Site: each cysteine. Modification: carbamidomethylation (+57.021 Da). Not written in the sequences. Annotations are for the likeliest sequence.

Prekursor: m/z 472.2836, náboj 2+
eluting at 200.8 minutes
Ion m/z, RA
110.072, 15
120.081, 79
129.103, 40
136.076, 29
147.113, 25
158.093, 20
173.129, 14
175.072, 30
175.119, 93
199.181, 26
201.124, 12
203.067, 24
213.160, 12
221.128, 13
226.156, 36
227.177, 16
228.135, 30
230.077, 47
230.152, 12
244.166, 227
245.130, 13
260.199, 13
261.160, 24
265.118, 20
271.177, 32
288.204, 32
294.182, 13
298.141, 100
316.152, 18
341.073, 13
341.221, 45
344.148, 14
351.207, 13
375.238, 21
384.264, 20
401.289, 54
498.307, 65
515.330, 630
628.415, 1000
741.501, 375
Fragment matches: 158.09: y1-NH3, 173.13: internal SL-CO, 175.07: a2, 175.12: y1, 199.18: internal LL-CO, 201.12: internal SL, 203.07: b2, 227.18: internal LL, 228.14: internal LN, 271.18: y2-NH3, 288.20: y2, 298.14: b3-H2O, 316.15: b3, 341.22: internal LLN, 384.26: y3-NH3, 401.29: y3, 498.31: y4-NH3, 515.33: y4, 628.42: y5, 741.50: y6
Top hit: DSLLNLLR
Match confidence: 0.99
Modified residues: none | Chemical formula: C41H74N12O13 | Calculated monoisotopic mass: 942.5498 Da | Cleavages seen: 6 of 7 | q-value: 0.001 | From protein: Heat shock protein 90, putative (BN1205_014980, A0A0F7UMP6) | Species: Toxoplasma gondii | Precursor neutral mass: 942.553 Da | Order not shown by the fragments: D1-S2

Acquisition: The study's record names Homo sapiens and Toxoplasma gondii RH. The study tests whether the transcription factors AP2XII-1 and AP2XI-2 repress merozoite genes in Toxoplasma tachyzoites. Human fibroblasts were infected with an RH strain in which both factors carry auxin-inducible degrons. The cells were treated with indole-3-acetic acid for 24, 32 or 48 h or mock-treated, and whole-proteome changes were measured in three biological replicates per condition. Recorded for this sample: strain: RH AP2XII-1 mAID / AP2XI-2 mAID; material: infected human foreskin fibroblast cells; genotype: AP2XII-1 and AP2XI-2 conditional double knockdown (auxin-inducible degron); treatment: indole-3-acetic acid (AP2 depletion); time: 48 h; medium: DMEM with 10% fetal bovine serum. Digestion was done with trypsin. Mass spectrometer used: Q Exactive HF.